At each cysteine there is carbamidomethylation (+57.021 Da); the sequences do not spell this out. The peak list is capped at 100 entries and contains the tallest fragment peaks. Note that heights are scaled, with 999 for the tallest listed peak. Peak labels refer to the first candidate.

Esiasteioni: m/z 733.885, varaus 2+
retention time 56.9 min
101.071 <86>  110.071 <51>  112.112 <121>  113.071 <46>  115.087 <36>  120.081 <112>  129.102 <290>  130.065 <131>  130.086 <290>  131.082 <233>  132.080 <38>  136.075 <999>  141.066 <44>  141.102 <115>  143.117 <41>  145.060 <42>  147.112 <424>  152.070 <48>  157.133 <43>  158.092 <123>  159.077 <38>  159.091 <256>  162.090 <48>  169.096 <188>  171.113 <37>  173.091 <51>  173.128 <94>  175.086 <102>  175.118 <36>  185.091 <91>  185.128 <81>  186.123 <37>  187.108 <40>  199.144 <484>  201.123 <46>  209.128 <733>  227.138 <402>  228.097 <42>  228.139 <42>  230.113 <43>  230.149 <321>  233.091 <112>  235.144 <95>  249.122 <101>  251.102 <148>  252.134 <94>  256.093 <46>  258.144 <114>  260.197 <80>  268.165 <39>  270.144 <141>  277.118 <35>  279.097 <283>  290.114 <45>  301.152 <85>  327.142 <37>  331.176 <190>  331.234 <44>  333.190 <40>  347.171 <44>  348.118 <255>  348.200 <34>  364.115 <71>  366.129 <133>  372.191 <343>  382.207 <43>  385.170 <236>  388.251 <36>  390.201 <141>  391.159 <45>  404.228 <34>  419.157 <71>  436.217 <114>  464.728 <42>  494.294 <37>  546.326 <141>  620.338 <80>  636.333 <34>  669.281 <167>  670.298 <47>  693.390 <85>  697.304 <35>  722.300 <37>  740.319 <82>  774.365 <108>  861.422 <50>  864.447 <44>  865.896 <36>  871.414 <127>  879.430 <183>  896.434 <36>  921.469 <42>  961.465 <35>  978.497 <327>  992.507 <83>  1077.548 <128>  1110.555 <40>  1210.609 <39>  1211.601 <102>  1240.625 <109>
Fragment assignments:
ion	m/z
a1	112.112
F immonium	120.081
y1-H2O	129.102
y1-NH3	130.086
GT-CO internal	131.082
Y immonium	136.075
GT-H2O internal	141.066
y1	147.112
AL-CO internal	157.133
GT internal	159.077
AL internal	185.128
a2	199.144
b2-H2O	209.128
b2	227.138
TGA internal	230.113
SY-H2O internal	233.091
SY internal	251.102
y2	260.197
y3	331.234
b3-H2O	372.191
y4	388.251
b3	390.201
y8++	404.228
y6	546.326
y7	693.390
b7	774.365
y9	921.469
y10-NH3	961.465
y10	978.497
y11	1077.548
y12	1240.625
Top candidate: [+26.0157]-LSYVGNNFGTGALK [85%]
Mods: an acetaldehyde adduct on the N-terminus | Bonds covered: 11 of 13 | Source protein: DNA-directed RNA polymerase I subunit RPA49 (POLR1E, Q9GZS1) | Protein positions: 67-80 | Species: Homo sapiens

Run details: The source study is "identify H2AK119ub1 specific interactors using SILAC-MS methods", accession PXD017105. The origin of the sample is Homo sapiens. The sample: strain: HEK293T; material: nuclear extract pull-down; extract: mononucleosome pull-down, in-gel digest; bait: H2AK119ub1 mononucleosome and unmodified H2A mononucleosome mixed. Digestion: trypsin. Setup: Q Exactive, HCD.